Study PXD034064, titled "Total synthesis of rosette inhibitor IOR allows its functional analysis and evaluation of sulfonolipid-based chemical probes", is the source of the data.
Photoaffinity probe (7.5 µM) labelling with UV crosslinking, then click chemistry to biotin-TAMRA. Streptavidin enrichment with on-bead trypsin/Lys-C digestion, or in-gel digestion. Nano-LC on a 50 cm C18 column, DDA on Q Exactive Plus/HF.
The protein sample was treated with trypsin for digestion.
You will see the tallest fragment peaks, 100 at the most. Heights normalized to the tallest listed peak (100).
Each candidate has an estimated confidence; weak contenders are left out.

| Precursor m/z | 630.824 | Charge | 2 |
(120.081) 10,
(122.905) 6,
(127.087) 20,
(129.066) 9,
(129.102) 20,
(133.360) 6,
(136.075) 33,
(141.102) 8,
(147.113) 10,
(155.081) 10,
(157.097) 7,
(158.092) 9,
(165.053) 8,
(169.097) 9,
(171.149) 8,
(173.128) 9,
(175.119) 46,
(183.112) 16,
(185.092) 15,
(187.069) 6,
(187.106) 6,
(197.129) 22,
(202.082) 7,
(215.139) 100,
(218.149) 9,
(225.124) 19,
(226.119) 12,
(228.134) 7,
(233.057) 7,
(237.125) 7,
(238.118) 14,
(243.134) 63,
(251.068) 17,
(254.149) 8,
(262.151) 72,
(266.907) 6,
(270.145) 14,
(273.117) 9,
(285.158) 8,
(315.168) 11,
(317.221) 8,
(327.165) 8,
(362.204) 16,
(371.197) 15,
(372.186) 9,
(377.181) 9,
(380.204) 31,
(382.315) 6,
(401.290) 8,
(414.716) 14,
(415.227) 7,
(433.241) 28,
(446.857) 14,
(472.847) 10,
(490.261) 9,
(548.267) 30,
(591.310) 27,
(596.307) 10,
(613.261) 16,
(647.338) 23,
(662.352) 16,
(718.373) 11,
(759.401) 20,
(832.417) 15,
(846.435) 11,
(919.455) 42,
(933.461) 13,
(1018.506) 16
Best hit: ELVSNAVDASQK
Est. probability: 0.99
Other possibilities: -
Mods: none
Molecular formula: C52H89N15O21
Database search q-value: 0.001
From protein: Chaperone protein HtpG (htpG, A0A918PSC0)
Protein positions: 32-43
Measured neutral mass: 1259.633 Da
Ions assigned: {"129.102": "y1-H2O+", "147.113": "y1+", "215.139": "a2+", "225.124": "b2-H2O+", "243.134": "b2+", "273.117": "SNA internal", "285.158": "NAV internal", "315.168": "y6-H2O++", "362.204": "y3+", "372.186": "VSNA internal", "415.227": "y4-H2O+", "433.241": "y4+", "548.267": "y5+", "596.307": "b6-H2O+", "647.338": "y6+", "718.373": "y7+", "832.417": "y8+", "919.455": "y9+", "1018.506": "y10+"}